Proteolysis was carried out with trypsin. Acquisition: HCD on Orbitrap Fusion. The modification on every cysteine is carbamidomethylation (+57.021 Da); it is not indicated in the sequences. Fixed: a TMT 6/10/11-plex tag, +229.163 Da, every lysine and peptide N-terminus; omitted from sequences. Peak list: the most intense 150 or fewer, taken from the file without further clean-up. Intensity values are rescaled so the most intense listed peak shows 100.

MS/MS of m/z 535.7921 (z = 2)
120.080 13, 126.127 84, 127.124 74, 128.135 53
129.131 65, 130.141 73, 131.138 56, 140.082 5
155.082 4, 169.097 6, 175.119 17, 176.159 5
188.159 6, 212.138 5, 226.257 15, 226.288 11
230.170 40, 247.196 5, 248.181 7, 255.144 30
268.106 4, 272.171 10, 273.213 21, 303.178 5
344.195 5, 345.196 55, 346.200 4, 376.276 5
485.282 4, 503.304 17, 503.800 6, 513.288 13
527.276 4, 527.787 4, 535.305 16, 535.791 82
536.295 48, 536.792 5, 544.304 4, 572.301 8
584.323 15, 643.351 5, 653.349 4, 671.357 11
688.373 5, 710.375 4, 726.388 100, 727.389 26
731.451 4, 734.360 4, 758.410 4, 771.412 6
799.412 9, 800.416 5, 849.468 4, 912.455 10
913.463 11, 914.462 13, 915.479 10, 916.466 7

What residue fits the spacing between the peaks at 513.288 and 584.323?
That is a gap of 71.035, so it matches alanine (A) (residue mass 71.037).

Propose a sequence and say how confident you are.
{"DPAASQPR": 0.98}

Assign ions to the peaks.
reporter (126.127) | reporter (127.124) | reporter (128.135) | reporter (129.131) | reporter (130.141) | reporter (131.138) | PA internal (169.097) | y1 (175.119) | intact tag (230.170) | y2-17 (255.144) | y2 (272.171) | b1 (345.196) | b1 isotope (346.200) | b3 (513.288) | p-17^2+ (527.276) | p^2+ (535.791) | p^2+ isotope (536.295) | b4 (584.323) | b5-18 (653.349) | b5 (671.357) | y7 (726.388) | y7 isotope (727.389) | b6 (799.412) | b6 isotope (800.416)

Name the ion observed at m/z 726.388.
m/z 726.388 is due to y7, that is, the last 7 residues (PAASQPR), charge 1+.